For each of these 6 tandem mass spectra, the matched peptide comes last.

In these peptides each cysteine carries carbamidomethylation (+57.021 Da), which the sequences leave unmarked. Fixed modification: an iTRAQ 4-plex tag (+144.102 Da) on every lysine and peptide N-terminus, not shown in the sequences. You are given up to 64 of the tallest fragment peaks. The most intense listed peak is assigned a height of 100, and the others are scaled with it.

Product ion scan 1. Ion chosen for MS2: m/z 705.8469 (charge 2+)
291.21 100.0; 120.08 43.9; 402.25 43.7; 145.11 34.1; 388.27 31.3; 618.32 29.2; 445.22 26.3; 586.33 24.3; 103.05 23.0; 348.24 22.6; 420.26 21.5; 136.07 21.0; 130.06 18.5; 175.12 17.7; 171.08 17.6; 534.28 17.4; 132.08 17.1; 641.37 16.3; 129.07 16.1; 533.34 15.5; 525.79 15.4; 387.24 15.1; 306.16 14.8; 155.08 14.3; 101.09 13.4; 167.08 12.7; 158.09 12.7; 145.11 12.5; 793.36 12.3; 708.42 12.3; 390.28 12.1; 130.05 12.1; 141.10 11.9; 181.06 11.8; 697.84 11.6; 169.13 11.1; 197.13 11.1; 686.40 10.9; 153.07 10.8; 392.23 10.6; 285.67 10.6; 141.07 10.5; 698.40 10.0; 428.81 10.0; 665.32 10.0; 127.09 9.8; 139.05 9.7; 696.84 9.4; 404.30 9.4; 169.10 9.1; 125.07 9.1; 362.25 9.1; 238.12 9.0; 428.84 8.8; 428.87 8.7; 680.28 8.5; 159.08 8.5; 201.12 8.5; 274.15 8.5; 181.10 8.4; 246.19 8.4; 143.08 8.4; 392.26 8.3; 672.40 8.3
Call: SLGTDLMNEMR
Match probability: 90%
Ions assigned:
| m/z | ion |
|---|---|
| 145.11 | cleaved tag |
| 158.09 | y1-NH3 |
| 175.12 | y1 |
| 306.16 | y2 |
| 402.25 | b3 |
| 618.32 | b5 |
| 680.28 | y5 |
| 696.84 | precursor-H2O(2+) |
| 793.36 | y6 |

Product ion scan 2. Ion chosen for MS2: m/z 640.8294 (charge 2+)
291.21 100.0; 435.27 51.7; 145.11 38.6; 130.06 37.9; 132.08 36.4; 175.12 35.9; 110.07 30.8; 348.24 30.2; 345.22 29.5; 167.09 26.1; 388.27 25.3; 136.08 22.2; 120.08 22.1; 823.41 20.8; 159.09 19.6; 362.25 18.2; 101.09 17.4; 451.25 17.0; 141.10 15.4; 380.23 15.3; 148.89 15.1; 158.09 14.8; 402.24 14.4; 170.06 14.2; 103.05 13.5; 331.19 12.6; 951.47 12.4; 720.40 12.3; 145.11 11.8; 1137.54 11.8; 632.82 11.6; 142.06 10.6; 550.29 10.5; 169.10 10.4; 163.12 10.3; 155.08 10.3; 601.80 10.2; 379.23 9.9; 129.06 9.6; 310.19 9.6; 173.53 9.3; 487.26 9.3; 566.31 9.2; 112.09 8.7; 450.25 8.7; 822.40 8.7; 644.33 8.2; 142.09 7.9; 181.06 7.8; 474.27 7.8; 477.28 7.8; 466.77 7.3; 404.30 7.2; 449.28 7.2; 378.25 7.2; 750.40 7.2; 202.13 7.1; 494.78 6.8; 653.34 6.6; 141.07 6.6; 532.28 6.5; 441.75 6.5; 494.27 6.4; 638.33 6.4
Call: WQGQYEGLR
Match probability: 99%
Ions assigned:
| m/z | ion |
|---|---|
| 112.09 | imm. R-NH3 |
| 136.08 | imm. Y |
| 145.11 | cleaved tag |
| 158.09 | y1-NH3 |
| 159.09 | imm. W |
| 175.12 | y1 |
| 331.19 | b1 |
| 345.22 | y3 |
| 474.27 | y4 |
| 644.33 | b4 |
| 822.40 | y7 |

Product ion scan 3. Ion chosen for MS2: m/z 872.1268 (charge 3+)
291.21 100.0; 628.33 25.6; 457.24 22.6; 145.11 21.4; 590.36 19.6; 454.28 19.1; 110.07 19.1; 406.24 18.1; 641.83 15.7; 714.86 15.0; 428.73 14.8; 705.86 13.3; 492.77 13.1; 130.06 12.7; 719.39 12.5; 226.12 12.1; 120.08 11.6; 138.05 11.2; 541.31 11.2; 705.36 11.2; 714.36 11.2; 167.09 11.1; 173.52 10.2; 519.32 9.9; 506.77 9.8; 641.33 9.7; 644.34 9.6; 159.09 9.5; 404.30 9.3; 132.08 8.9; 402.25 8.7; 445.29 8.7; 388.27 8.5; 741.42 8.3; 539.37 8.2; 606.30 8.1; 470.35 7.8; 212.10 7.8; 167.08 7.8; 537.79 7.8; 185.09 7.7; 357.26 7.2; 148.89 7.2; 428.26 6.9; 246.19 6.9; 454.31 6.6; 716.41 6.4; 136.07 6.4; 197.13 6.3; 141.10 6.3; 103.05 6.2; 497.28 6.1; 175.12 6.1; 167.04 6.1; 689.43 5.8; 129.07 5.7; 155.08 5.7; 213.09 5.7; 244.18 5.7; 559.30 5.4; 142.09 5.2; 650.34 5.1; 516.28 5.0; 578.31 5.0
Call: SITCIHGVWTQLPQCVAIDK
Match probability: 99%
Ions assigned:
| m/z | ion |
|---|---|
| 110.07 | imm. H |
| 145.11 | cleaved tag |
| 159.09 | imm. W |
| 226.12 | internal PQ |
| 291.21 | y1 |
| 406.24 | y2 |
| 428.26 | b3-H2O |
| 428.73 | b6(2+) |
| 457.24 | b7(2+) |
| 506.77 | b8(2+) |
| 519.32 | y3 |
| 537.79 | y8(2+) |
| 578.31 | a4 |
| 590.36 | y4 |
| 606.30 | b4 |
| 641.33 | b10-H2O(2+) |
| 650.34 | b10(2+) |
| 689.43 | y5 |
| 705.36 | b11-H2O(2+) |
| 705.86 | b11-NH3(2+) |
| 714.36 | b11(2+) |
| 714.86 | b11(2+) 13C |
| 719.39 | b5 |

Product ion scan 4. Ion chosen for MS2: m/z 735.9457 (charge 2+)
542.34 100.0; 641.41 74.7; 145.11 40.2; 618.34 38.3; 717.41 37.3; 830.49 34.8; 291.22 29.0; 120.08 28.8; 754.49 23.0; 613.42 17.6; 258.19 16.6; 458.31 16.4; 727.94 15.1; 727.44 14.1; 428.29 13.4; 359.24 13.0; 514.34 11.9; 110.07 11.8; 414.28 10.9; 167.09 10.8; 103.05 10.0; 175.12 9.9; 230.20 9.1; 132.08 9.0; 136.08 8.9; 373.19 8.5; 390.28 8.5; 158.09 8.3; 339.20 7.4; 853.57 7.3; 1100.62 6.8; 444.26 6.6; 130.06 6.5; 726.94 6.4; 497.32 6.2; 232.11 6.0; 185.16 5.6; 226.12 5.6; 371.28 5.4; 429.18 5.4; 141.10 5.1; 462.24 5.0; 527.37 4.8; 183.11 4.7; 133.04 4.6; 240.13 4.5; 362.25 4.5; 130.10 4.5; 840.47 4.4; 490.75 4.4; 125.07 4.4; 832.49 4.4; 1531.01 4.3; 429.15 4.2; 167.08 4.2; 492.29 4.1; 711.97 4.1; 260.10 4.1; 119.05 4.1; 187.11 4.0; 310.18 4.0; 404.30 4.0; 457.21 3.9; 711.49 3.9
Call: LLGNVLVCVLAR
Match probability: 99%
Ions assigned:
| m/z | ion |
|---|---|
| 133.04 | imm. C(cam) |
| 145.11 | cleaved tag |
| 158.09 | y1-NH3 |
| 175.12 | y1 |
| 230.20 | a1 |
| 232.11 | internal VC-CO |
| 258.19 | b1 |
| 260.10 | internal VC |
| 359.24 | y3 |
| 371.28 | b2 |
| 373.19 | internal LVC |
| 428.29 | b3 |
| 458.31 | y4 |
| 514.34 | a4 |
| 542.34 | b4 |
| 613.42 | a5 |
| 618.34 | y5 |
| 641.41 | b5 |
| 717.41 | y6 |
| 726.94 | precursor-H2O(2+) |
| 727.44 | precursor-NH3(2+) |
| 754.49 | b6 |
| 830.49 | y7 |
| 853.57 | b7 |
| 1100.62 | y10 |

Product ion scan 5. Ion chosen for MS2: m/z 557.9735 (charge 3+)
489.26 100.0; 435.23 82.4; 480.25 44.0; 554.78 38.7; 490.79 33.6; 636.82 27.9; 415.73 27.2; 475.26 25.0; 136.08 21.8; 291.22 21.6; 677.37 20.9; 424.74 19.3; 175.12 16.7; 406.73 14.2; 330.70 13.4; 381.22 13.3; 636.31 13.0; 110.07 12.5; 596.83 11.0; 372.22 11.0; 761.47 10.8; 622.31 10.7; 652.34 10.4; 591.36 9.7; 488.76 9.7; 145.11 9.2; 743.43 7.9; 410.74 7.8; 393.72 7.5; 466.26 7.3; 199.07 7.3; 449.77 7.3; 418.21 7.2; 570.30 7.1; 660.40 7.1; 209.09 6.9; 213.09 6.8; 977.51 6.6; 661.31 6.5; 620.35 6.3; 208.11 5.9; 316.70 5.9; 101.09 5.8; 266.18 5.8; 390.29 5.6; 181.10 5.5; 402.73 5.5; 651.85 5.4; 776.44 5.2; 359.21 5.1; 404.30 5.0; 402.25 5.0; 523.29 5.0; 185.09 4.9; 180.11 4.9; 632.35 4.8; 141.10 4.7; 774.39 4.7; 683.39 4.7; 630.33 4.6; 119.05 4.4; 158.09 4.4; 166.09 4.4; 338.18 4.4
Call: DLAGCIHGLSNVK
Match probability: 90%
Ions assigned:
| m/z | ion |
|---|---|
| 110.07 | imm. H |
| 145.11 | cleaved tag |
| 291.22 | y1 |
| 390.29 | y2 |
| 449.77 | y7(2+) |
| 591.36 | y4 |
| 661.31 | b5 |
| 761.47 | y6 |
| 774.39 | b6 |

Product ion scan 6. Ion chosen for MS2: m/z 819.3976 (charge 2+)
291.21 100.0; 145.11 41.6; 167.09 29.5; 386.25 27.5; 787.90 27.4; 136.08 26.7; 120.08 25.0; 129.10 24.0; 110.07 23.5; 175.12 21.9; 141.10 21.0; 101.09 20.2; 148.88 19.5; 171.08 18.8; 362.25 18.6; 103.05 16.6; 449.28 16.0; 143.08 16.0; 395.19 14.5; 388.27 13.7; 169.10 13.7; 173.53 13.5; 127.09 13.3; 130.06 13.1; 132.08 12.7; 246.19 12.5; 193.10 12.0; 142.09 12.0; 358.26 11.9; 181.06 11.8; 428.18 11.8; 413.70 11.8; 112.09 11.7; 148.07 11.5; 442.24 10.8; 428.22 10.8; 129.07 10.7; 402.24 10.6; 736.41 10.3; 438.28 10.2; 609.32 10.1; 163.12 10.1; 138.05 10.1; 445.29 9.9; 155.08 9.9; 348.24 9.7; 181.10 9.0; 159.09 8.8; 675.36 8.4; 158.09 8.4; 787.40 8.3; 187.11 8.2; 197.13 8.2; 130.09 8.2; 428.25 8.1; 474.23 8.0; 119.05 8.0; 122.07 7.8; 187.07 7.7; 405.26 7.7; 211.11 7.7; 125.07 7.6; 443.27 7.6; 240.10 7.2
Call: IGAFGYM(+15.99)ECSAK
Match probability: 90%
Ions assigned:
| m/z | ion |
|---|---|
| 120.08 | imm. F |
| 136.08 | imm. Y |
| 145.11 | cleaved tag |
| 291.21 | y1 |
| 358.26 | a3 |
| 362.25 | y2 |
| 386.25 | b3 |
| 449.28 | y3 |
| 609.32 | y4 |
| 787.40 | precursor-CH4SO(2+) |

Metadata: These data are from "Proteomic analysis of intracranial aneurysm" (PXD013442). The biological source of the sample is Homo sapiens. Digestion protease: trypsin. Instrument: LTQ Orbitrap, HCD.